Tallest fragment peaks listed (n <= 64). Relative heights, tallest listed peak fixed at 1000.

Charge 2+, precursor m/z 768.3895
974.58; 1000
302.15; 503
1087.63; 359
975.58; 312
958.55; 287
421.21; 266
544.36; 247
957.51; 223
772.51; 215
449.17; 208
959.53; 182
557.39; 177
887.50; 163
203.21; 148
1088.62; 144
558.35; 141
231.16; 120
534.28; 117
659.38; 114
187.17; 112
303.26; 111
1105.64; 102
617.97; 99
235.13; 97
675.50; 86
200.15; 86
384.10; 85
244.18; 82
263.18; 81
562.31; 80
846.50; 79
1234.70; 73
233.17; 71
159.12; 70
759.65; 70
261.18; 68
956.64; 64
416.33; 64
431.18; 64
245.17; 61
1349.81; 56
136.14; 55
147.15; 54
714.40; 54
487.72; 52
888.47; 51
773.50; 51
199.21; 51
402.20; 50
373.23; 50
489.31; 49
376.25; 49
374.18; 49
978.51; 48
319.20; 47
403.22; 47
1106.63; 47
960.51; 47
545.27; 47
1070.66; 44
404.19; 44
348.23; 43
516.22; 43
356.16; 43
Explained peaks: y8 (974.58) | b3 (302.15) | y9 (1087.63) | y8 13C (975.58) | a4 (421.21) | y4 (544.36) | y8-NH3 (957.51) | y6 (772.51) | b4 (449.17) | y7 (887.50) | y9 13C (1088.62) | a5 (534.28) | y5 (659.38) | b2 (187.17) | y2 (303.26) | y10^2 (617.97) | y11^2 (675.50) | b5 (562.31) | y10 (1234.70) | a2 (159.12) | prec-H2O^2 (759.65) | y8-H2O (956.64) | y3 (416.33) | b4-H2O (431.18) | y11 (1349.81) | y1 (147.15) | y7 13C (888.47) | y6 13C (773.50) | y9-NH3 (1070.66)
Candidate: GEDFISDLDQLRK
How sure: 99%
Other contenders: none close
PTMs: none
Molecular formula: C66H106N18O24
Monoisotopic mass: 1534.7627 Da
Precursor mass error: +1.1 ppm
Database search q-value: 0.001
Source protein: Glycogen phosphorylase, muscle form (PYGM, P11217)
Location: 509-521
Taxon: Homo sapiens
Cleavage: one end was not made by the enzyme

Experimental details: The sample is from Homo sapiens. The sample: material: skeletal muscle biopsy; clinical group: healthy (no neuromuscular disorder); extract: whole tissue protein lysate, tryptic digest. Proteolysis was carried out with trypsin. The peptide ions were fragmented by HCD; the mass spectrometer was Orbitrap Fusion Lumos. MS2 resolution: low (0.5 m/z tolerance).